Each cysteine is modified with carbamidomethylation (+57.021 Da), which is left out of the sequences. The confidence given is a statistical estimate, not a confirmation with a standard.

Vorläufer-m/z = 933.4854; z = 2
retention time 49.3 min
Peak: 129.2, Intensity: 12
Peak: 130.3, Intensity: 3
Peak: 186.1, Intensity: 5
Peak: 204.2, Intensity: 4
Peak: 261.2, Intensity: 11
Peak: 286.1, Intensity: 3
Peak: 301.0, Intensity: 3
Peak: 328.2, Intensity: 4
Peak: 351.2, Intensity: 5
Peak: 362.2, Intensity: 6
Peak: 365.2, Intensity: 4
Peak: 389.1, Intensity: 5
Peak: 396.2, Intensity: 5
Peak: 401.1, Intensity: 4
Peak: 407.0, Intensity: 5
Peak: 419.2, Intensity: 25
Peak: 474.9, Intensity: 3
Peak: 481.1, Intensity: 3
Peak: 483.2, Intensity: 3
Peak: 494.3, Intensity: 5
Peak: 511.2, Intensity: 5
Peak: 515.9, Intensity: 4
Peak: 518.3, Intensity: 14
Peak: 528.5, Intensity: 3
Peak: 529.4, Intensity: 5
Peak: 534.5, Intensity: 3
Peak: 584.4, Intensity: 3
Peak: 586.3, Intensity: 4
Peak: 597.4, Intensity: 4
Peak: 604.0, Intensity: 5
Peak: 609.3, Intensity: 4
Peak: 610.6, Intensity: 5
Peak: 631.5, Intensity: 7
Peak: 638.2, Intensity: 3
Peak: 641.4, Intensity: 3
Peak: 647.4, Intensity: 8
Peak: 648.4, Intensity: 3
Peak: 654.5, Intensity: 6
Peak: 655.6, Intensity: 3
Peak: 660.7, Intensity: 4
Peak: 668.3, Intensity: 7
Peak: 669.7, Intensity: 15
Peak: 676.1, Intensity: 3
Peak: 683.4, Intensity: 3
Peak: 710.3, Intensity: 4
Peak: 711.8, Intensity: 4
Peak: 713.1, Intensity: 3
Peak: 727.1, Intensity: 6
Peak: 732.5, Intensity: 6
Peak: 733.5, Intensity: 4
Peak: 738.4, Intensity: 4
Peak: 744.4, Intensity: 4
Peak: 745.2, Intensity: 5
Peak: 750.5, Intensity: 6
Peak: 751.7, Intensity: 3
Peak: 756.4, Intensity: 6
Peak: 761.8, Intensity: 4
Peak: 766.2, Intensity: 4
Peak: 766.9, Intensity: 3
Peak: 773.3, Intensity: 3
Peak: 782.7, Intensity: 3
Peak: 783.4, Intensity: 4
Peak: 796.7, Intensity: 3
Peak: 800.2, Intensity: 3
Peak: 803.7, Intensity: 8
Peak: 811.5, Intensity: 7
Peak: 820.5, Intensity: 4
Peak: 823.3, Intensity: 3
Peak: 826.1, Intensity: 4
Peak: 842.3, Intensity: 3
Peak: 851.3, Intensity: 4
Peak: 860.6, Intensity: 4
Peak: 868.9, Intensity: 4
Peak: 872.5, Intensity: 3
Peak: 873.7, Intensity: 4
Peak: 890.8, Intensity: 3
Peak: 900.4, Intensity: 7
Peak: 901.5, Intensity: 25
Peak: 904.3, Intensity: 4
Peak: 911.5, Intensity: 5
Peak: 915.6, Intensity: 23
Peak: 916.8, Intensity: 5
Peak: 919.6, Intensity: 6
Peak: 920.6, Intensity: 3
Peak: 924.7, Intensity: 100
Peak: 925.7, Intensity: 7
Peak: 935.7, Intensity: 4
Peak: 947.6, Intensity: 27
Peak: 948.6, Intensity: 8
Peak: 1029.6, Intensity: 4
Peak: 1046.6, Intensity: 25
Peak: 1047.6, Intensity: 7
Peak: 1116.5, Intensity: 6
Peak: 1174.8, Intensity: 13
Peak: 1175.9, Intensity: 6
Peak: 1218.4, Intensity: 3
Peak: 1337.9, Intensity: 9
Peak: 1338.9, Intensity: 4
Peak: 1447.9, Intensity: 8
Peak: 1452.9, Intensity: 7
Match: ENGLDYKVSQTIVGTGGK (0.99)
Molecular formula: C80H132N22O29 | Monoisotopic mass: 1864.9531 Da | Precursor mass error: +1.7 ppm | Explained intensity: 53% | Species: Methylorubrum extorquens | Observed mass: 1864.956 Da | Order not shown by the fragments: E1-L4, S9-Q10, G17-K18
Marked peaks:
y1-H2O 129.2
y2 204.2
y3 261.2
y4 362.2
b4-H2O 396.2
y5 419.2
b5-H2O 511.2
y6 518.3
b5 529.4
y7 631.5
y13 2+ 669.7
y8 732.5
b7 820.5
b8-H2O 901.5
b8 919.6
b8 M+1 920.6
p-H2O 2+ 924.7
y10 947.6
y10 M+1 948.6
y11-NH3 1029.6
y11 1046.6
y11 M+1 1047.6
y12 1174.8
y12 M+1 1175.9
y13 1337.9
y13 M+1 1338.9
b13 1447.9
y14 1452.9

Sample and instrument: This one is from Methylorubrum extorquens PA1. The sample: strain: PA1; material: bacterial cells. The proteins had been digested by trypsin. The peptide ions were fragmented by HCD; the mass spectrometer was Orbitrap Fusion. Fragment masses are of low resolution, good to about 0.5 m/z.